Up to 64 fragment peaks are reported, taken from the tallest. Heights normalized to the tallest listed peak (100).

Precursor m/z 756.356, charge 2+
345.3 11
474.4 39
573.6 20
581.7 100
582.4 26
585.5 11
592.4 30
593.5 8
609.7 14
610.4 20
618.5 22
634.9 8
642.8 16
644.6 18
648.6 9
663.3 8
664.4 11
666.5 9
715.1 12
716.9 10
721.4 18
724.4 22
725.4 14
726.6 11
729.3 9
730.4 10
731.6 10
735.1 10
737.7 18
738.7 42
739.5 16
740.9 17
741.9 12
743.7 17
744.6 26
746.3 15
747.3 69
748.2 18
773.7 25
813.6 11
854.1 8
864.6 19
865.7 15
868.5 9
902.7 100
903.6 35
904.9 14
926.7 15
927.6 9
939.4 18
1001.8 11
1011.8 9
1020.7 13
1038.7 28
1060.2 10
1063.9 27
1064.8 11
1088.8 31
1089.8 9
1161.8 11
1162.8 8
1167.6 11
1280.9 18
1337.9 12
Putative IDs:
1) FEM(+15.99)SVEEAVELGR - more likely than not, 65%
2) YEMSVEEAVELGR - less likely, 35%
The fragments do not clearly separate these candidates.
Precursor neutral mass: 1510.697 Da
What each peak is under the best match: {"y(3)": 345.3, "y(4)": 474.4, "y(5)": 573.6, "b(5)-H2O": 592.4, "b(5)-H2O isotope": 593.5, "b(5)": 610.4, "y(11)++": 618.5, "y(6)": 644.6, "b(6)-H2O": 721.4, "precursor-H2O++": 747.3, "y(7)": 773.7, "b(7)": 868.5, "y(8)": 902.7, "y(8) isotope": 903.6, "b(8)": 939.4, "y(9)": 1001.8, "b(9)-H2O": 1020.7, "b(9)": 1038.7, "y(10)": 1088.8, "y(10) isotope": 1089.8, "b(10)": 1167.6, "b(11)": 1280.9, "b(12)": 1337.9}

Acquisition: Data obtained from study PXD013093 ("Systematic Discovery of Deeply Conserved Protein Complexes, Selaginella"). The sample derives from Selaginella moellendorffii. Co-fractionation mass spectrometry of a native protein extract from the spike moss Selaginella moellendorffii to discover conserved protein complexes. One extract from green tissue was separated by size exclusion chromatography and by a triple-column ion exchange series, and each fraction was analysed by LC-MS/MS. Sample details: run type: fraction series; material: green tissue; extract: native protein extract, size exclusion chromatography; fraction: SEC fraction 12. The proteins underwent trypsin digestion. The measurements were made on Orbitrap Fusion Lumos. Fragments were measured at unit resolution, so match them within 0.5 m/z.